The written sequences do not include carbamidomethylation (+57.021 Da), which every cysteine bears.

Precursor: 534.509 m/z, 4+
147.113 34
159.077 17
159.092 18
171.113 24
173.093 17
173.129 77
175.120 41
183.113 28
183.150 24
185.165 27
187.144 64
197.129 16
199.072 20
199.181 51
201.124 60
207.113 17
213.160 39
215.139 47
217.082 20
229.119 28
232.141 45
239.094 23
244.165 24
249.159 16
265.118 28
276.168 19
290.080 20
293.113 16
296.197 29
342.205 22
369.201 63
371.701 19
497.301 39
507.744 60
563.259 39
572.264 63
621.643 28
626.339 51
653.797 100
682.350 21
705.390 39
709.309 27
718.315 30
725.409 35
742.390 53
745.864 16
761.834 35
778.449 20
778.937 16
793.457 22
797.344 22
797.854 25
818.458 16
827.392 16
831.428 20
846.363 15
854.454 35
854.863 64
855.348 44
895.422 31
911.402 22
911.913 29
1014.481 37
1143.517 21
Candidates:
1. VTLLDASEYECEVEKHGR | very high
Modifications: only the fixed ones
Chemical formula: C90H143N25O33S
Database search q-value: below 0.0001
Precursor neutral mass: 2134.007 Da
Order taken from the database: V1-T2
Assigned peaks: 159.08: internal AS, 173.13: a2, 175.12: y1, 183.11: b2-H2O, 187.14: internal TL-CO, 197.13: internal TL-H2O, 199.07: internal SE-H2O, 201.12: b2, 215.14: internal TL, 217.08: internal SE, 229.12: internal LD, 232.14: y2, 265.12: internal EY-CO, 290.08: internal EC, 293.11: internal EY, 296.20: b3-H2O, 342.21: internal LLD, 369.20: y3, 497.30: y4, 507.74: y8(2+), 563.26: y9-H2O(2+), 572.26: y9(2+), 626.34: y5, 653.80: y10(2+), 709.31: y11-H2O(2+), 718.32: y11(2+), 725.41: y6, 761.83: y12(2+), 797.34: y13(2+), 846.36: y14-NH3(2+), 854.45: y7, 854.86: y14(2+), 911.40: y15(2+), 1014.48: y8, 1143.52: y9

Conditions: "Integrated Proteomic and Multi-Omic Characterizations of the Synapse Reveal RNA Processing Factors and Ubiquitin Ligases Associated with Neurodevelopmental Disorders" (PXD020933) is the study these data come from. Species listed for the study: Homo sapiens and Mus musculus. The study maps the composition of the excitatory synapse by proteomics of postsynaptic density (PSD) preparations from human iPSC-derived induced neurons and third-trimester fetal human cortex. It also maps the interactors of the neurodevelopmental disorder proteins CUL3 and DDX3X by immunoprecipitation from adult mouse cortex, with IgG as control. Experimental condition: strain: hiPSC-derived induced neurons; material: induced neurons; time: 3 weeks; extract: postsynaptic density fraction. Cleaved with trypsin. Spectra were acquired by HCD fragmentation; the instrument was Q Exactive.